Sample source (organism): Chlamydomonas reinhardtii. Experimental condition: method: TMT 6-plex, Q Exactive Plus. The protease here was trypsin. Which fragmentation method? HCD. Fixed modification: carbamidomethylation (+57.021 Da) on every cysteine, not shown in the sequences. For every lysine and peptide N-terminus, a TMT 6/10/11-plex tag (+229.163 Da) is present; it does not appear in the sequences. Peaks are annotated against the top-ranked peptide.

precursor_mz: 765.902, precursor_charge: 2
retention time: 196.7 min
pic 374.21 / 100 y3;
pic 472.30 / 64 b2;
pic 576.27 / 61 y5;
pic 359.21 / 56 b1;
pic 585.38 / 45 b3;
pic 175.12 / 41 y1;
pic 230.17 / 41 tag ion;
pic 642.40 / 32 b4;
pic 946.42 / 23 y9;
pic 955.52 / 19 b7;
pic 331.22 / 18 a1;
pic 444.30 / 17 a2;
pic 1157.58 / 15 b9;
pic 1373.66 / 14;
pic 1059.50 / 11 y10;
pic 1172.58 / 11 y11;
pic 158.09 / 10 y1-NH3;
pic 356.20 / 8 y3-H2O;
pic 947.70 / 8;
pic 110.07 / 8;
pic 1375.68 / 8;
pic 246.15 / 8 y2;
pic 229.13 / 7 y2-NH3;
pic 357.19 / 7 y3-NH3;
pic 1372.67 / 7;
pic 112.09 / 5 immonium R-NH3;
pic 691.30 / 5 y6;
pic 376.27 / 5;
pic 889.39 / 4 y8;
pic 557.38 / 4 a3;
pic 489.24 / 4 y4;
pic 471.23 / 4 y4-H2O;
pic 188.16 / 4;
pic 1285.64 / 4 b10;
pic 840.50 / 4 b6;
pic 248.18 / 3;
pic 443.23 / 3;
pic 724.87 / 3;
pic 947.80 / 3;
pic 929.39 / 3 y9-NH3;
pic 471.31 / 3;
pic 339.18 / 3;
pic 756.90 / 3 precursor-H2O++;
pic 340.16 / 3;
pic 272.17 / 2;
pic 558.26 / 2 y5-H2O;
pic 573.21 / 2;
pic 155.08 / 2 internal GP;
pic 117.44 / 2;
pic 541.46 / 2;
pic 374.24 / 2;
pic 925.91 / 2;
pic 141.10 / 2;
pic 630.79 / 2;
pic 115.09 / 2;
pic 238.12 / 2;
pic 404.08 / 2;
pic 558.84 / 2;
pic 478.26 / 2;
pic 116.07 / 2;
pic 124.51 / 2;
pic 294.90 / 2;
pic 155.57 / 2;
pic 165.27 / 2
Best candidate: ELIGPTDSN(deam)QAR
Probability: 99%
Chemical formula: C61[13C]4H108N17[15N]O24
Theoretical neutral mass: 1529.7888 Da
Intensity explained: 85%
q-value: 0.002
Stretches of unproven order: P5-T6